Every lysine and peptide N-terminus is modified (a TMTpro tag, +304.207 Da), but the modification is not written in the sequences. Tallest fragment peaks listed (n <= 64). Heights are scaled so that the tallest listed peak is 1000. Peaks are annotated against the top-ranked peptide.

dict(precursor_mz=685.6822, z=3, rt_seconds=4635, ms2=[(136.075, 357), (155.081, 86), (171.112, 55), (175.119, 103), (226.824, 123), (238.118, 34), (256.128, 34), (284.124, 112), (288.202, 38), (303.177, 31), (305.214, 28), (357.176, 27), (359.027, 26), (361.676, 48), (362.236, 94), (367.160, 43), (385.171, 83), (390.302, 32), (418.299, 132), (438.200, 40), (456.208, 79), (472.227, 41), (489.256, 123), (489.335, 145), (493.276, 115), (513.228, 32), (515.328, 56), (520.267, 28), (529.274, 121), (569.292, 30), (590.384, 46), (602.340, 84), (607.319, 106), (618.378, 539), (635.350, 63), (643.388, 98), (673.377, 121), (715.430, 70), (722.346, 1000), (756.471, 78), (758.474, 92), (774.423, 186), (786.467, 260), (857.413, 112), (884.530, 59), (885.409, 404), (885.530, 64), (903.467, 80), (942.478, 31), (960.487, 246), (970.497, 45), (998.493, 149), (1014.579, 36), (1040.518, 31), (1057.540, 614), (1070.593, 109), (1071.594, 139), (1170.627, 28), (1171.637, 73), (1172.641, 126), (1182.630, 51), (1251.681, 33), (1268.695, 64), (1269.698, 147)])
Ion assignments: y1 175.119; y2 303.177; y3 489.256; y4 602.340; y5 673.377; y6 774.423; y7 903.467; y8 960.487; y9 1057.540; y9²⁺ 529.274; y10 1170.627; b1 362.236; b2 493.276; b3 607.319; b4 722.346; b5 885.409; b6 998.493; y3-NH3 472.227; y8-H2O 942.478; y9-NH3 1040.518; y9-H2O²⁺ 520.267; a5 857.413; a6 970.497; internal-PG 155.081; internal-PGE 284.124; internal-PGET 385.171; internal-PGETA 456.208; internal-PGETAI 569.292; imm. Y 136.075; tag ion 305.214
Interpretation: GMNDYLPGETAIWQR
Probability correct: 99%
Modifications: only the fixed ones
Monoisotopic mass: 2054.0216 Da
Mass error: +1.5 ppm
Matched intensity: 61%
Bonds covered: 14 of 14
Neutral mass: 2054.025 Da
Order taken from the database: none
Probably co-isolated: LAEPAPTGEQLQNILR, charge 3, m/z 685.39; its peaks: y2 288.202; b2 489.335; y4 515.328; b3 618.378; y5 643.388; b4 715.430; y6 756.471; b5 786.467; y7 884.530; y9 1070.593; y10 1171.637; y11 1268.695

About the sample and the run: Proteins were digested with trypsin. The data come from Orbitrap Fusion Lumos.